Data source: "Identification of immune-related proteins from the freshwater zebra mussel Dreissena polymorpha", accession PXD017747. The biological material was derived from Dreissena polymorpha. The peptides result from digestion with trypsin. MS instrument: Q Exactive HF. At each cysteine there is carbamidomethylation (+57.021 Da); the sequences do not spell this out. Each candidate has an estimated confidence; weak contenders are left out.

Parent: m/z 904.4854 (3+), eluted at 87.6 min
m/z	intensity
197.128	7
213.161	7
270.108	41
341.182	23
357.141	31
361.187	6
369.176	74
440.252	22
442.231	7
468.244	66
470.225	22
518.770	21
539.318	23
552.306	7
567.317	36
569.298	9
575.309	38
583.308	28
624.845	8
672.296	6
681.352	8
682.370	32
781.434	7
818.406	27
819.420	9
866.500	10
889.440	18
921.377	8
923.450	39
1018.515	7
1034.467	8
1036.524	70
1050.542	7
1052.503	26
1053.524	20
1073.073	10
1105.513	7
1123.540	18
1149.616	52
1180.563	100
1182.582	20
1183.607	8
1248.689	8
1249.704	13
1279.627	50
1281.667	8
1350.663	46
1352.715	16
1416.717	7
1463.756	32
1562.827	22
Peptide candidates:
1. VPGDVVPGSDIIVLAVGAYAHEEYLK [possible, 55%]
2. PVGDVVPGSDIIVLAVGAYAHEEYLK [possible, 45%]
The peaks leave doubt about the order of one residue pair.
Neutral mass: 2710.434 Da
Explained peaks (top candidate): b2 at 197.128, internal IV at 213.161, internal PGD at 270.108, y5^2+ at 341.182, internal PGSD at 357.141, b4 at 369.176, a5 at 440.252, b5 at 468.244, internal PGSDI at 470.225, a6 at 539.318, y4 at 552.306, b6 at 567.317, internal PGSDII at 583.308, y5 at 681.352, y6 at 818.406, y7 at 889.440, b10 at 923.450, b11-H2O at 1018.515, b11 at 1036.524, y8 at 1052.503, y20^2+ at 1073.073, y9-H2O at 1105.513, y9 at 1123.540, b12 at 1149.616, y10 at 1180.563, b13 at 1248.689, y11 at 1279.627, y12 at 1350.663, y13 at 1463.756, y14 at 1562.827